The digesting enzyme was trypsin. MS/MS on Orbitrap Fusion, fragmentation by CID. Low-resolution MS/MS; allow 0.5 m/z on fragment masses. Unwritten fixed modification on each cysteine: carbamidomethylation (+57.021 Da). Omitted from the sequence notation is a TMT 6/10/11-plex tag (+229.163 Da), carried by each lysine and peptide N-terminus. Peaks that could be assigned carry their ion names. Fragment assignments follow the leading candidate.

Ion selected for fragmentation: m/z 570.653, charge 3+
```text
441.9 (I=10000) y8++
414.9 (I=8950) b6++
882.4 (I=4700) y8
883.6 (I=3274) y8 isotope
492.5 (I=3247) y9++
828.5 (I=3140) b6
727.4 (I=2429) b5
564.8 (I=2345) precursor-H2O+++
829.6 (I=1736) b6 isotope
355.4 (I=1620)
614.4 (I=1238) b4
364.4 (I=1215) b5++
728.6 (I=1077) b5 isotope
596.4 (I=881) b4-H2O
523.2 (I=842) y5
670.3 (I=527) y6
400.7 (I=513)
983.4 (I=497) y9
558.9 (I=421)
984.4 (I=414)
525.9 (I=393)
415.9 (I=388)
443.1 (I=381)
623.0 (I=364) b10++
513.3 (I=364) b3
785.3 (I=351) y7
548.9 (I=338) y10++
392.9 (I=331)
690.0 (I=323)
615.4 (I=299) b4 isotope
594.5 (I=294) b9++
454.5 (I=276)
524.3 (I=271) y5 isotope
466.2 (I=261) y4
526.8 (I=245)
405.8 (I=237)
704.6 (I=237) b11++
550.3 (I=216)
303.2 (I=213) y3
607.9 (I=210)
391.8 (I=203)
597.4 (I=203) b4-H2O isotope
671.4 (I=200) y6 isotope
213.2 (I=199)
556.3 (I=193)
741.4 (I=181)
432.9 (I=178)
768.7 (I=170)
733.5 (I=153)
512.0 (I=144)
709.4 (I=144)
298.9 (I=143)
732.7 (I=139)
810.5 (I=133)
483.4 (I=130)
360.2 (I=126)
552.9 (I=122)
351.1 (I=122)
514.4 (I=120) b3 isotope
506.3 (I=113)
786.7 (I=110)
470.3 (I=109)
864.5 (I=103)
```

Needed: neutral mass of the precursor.
1708.937 Da, where the mass equals 3 times (m/z − 1.00728).

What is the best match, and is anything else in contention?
{"AVLTITPDFGYGAR": "99%"}

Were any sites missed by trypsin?
It has none.

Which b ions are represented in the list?
b3, b4, b5, b6, b9, b10 and b11.